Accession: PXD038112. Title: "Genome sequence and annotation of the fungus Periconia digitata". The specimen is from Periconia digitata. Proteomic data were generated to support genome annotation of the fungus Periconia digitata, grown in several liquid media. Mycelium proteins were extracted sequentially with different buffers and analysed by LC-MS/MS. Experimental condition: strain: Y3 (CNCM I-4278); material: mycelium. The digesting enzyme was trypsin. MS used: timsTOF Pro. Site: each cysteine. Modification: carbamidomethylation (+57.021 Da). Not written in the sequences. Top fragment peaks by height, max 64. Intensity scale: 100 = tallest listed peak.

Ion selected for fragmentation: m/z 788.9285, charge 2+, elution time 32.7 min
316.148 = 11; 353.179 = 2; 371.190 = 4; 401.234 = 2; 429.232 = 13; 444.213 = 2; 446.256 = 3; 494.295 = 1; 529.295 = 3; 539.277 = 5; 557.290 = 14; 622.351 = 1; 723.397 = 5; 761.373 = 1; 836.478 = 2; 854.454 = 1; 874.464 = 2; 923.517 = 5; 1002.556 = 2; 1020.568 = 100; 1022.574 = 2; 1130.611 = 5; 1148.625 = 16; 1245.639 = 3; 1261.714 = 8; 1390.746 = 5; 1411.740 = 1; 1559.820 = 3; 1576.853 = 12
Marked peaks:
316.148: b3
353.179: internal ELQ-H2O
371.190: internal ELQ
401.234: a4
429.232: b4
494.295: y4
529.295: a5
539.277: b5-H2O
557.290: b5
622.351: y5
723.397: y6
836.478: y7
854.454: b8
923.517: y8
1002.556: y9-H2O
1020.568: y9
1130.611: y10-H2O
1148.625: y10
1261.714: y11
1390.746: y12
1576.853: p
Sequences that fit:
1. SVELQPSLTQSFIK | high
Mods: none
Explained intensity: 93%
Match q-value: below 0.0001
Organism: Periconia digitata
Neutral mass: 1575.842 Da